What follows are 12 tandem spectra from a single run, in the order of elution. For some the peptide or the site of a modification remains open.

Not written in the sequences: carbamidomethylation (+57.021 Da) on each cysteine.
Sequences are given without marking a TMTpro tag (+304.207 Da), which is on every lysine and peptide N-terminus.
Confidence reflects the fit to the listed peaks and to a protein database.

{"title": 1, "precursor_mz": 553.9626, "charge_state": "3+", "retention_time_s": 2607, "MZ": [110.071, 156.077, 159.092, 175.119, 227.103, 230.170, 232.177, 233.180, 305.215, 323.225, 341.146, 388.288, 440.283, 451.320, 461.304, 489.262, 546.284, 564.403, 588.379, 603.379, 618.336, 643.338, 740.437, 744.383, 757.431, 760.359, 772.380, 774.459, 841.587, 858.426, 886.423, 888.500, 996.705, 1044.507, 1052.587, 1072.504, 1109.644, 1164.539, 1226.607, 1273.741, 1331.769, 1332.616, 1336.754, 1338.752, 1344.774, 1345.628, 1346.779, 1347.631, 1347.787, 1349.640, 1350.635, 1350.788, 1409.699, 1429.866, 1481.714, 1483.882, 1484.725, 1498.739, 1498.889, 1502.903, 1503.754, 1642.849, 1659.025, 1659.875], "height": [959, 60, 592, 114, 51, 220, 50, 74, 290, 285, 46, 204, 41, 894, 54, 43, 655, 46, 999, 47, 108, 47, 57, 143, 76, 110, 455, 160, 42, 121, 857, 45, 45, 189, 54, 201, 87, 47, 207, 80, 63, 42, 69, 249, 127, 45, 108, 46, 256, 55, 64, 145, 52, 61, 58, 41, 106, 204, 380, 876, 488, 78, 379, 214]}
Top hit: no reliable match

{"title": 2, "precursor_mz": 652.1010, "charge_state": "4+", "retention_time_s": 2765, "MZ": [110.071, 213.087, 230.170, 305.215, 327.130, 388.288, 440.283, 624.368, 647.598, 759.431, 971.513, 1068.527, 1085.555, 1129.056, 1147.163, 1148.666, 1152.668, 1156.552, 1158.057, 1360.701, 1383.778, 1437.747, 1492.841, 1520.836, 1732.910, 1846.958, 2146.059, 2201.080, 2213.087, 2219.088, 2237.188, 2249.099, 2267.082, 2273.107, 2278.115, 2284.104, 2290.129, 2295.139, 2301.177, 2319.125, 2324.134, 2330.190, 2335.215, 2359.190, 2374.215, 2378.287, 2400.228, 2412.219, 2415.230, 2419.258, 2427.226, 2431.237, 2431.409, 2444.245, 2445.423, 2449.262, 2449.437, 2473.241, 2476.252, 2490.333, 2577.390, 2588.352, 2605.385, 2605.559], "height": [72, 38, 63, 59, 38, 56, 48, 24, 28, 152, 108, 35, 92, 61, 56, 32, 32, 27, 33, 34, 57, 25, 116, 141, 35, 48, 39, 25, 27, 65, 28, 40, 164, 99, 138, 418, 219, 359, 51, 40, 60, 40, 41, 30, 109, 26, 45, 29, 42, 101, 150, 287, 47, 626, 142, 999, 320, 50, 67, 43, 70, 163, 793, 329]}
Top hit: unknown

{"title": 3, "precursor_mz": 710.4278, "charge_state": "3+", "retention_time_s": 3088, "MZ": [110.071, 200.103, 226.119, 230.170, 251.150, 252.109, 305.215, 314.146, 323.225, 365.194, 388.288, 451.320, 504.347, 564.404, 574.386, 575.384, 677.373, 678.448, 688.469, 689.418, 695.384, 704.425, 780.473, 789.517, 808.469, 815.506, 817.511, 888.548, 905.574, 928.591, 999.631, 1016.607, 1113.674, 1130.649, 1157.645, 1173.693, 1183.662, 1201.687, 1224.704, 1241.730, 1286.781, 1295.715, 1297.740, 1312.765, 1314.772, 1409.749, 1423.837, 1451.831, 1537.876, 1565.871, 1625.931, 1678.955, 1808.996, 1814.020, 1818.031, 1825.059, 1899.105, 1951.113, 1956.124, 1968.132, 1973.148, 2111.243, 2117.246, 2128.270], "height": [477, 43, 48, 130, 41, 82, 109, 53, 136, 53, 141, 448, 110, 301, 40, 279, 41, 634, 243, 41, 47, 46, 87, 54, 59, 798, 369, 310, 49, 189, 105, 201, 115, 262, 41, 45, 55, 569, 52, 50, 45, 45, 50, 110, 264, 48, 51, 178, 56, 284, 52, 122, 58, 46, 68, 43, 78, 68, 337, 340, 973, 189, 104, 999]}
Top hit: none found

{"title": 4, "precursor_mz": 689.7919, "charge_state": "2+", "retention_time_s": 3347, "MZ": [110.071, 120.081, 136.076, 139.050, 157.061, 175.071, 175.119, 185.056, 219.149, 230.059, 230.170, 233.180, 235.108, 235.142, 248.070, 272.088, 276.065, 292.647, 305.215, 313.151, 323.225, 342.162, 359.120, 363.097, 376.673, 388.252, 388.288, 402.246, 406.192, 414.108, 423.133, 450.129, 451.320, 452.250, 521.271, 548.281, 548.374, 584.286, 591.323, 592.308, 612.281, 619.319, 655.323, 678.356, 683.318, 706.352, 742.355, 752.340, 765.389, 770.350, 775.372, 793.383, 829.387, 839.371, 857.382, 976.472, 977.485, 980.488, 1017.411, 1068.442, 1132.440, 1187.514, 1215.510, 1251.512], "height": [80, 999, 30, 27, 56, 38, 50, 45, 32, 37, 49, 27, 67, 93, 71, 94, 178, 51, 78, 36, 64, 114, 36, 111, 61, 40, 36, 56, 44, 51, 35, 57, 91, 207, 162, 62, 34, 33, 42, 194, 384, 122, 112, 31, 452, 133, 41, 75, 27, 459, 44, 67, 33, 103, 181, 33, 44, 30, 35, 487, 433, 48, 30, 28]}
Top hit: no confident match

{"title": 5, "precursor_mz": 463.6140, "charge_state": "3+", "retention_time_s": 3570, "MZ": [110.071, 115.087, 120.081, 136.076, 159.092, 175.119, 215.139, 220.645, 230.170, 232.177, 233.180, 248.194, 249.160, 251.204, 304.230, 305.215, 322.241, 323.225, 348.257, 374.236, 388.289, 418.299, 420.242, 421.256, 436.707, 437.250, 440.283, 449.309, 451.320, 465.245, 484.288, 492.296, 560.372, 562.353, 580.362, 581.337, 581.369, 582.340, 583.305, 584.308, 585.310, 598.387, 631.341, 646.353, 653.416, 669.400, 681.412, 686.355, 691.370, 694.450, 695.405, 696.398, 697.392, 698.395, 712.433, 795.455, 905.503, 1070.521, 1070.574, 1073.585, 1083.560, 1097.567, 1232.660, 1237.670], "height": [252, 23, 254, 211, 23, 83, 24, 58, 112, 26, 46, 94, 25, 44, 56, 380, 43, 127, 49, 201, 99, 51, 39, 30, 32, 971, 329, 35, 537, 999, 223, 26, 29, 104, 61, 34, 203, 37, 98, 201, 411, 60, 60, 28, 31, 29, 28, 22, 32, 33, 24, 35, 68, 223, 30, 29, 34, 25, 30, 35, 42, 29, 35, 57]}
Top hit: unknown

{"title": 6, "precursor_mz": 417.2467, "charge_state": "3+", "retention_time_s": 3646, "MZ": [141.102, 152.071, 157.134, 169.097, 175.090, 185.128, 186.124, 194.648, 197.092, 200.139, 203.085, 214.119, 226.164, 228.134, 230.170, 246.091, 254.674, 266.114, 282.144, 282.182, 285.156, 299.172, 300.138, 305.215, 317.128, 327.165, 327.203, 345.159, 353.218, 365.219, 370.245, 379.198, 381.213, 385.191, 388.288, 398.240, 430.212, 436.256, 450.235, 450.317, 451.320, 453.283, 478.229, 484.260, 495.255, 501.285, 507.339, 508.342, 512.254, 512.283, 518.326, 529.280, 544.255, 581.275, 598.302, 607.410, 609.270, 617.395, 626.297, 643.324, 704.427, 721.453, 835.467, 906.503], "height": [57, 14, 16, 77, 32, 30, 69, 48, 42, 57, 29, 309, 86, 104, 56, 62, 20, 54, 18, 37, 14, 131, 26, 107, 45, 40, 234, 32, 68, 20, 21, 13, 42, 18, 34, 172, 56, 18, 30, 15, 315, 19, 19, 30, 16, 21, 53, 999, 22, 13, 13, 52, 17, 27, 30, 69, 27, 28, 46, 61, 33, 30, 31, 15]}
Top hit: unknown

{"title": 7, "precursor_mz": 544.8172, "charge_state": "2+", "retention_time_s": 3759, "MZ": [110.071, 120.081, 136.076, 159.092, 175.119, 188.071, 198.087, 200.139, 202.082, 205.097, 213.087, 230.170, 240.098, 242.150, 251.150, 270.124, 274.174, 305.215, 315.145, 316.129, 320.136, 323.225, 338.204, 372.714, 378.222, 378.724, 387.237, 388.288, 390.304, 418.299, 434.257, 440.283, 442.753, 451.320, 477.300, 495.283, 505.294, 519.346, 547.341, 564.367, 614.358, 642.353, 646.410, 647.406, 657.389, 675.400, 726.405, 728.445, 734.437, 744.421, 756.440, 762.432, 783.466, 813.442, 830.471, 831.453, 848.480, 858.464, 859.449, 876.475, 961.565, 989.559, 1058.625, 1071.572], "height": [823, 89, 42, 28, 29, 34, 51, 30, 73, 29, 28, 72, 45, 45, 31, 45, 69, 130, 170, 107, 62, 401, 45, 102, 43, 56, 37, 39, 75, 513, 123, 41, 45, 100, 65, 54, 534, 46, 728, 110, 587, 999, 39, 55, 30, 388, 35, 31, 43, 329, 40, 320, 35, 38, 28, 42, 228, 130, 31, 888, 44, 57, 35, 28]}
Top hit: unidentified

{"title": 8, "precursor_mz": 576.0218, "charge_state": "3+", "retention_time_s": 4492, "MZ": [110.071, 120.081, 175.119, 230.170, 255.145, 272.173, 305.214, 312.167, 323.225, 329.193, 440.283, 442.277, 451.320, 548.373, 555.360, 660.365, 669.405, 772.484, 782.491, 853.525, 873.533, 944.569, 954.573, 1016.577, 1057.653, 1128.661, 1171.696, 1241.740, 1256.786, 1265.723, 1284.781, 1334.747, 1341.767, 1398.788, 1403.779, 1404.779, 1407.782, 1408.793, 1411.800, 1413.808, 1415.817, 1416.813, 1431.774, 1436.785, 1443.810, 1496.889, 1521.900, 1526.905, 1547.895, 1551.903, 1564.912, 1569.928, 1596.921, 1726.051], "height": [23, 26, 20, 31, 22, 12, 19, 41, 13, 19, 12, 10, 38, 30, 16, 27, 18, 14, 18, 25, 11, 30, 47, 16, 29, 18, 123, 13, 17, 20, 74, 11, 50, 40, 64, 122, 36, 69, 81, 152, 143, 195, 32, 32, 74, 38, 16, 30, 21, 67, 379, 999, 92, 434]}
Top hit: not identified

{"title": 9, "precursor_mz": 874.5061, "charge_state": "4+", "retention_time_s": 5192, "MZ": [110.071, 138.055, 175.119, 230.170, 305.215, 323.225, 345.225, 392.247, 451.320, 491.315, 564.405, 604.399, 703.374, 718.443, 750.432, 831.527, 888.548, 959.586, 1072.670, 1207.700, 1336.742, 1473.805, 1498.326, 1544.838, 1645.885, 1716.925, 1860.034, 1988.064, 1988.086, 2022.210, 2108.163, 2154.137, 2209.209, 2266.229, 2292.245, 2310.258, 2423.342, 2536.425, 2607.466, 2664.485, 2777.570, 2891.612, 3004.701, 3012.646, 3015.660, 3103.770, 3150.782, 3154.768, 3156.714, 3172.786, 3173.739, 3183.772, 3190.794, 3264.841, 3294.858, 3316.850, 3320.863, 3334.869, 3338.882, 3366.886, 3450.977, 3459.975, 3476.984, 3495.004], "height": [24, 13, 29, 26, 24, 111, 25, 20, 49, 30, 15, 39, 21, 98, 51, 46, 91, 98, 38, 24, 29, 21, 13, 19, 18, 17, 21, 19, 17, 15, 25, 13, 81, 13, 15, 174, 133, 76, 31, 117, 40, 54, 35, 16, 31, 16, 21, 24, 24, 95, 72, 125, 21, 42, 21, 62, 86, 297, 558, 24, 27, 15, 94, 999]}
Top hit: no reliable match

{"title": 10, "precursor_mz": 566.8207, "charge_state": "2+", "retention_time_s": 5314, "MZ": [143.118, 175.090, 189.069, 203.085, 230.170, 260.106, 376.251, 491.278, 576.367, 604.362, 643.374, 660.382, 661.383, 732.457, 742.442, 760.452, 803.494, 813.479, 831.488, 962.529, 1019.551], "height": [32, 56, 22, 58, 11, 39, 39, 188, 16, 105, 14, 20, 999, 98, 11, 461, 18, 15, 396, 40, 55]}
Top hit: unidentified

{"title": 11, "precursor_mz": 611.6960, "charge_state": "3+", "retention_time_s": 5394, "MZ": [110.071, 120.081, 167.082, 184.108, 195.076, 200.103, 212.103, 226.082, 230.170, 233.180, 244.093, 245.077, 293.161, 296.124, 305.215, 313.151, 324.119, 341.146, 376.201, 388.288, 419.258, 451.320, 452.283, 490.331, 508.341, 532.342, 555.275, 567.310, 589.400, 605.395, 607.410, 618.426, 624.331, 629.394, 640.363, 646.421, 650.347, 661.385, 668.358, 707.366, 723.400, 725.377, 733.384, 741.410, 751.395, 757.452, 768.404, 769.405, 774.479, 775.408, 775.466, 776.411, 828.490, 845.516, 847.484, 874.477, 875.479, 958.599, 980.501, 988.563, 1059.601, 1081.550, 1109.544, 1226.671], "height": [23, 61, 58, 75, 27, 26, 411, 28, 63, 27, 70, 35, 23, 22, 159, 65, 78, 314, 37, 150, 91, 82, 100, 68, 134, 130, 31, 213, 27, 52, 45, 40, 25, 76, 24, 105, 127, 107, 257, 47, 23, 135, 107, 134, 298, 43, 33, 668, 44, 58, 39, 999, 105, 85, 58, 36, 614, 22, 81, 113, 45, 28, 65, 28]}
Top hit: none found

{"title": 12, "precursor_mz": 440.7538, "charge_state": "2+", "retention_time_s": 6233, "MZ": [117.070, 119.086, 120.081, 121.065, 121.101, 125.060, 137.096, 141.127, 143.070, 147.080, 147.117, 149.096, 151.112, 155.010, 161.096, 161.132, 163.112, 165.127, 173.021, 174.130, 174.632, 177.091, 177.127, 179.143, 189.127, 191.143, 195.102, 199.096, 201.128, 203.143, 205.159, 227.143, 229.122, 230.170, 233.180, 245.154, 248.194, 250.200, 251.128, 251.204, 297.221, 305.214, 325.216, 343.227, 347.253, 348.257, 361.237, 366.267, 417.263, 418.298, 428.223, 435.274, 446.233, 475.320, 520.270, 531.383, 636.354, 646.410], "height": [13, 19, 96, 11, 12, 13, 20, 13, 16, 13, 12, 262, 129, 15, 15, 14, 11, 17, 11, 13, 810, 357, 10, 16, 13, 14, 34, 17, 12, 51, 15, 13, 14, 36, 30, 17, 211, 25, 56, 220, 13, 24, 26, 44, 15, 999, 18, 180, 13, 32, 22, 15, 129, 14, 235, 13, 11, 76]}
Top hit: unassigned

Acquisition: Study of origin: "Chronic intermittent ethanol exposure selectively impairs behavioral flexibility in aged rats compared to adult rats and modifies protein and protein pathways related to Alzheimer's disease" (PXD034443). The sample under study is from Rattus norvegicus. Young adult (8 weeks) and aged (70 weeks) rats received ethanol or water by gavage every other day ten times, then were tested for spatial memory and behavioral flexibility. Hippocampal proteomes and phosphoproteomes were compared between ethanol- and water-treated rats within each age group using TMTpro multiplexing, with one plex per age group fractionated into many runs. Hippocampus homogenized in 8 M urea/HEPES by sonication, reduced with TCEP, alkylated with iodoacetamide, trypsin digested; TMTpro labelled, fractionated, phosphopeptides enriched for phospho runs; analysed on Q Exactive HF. Sample conditions: material: hippocampus; time: young adult (8 weeks old at start); tmt mix: ethanol gavage and water gavage rats; fraction: 5. Protease used: trypsin. Instrument = Q Exactive HF.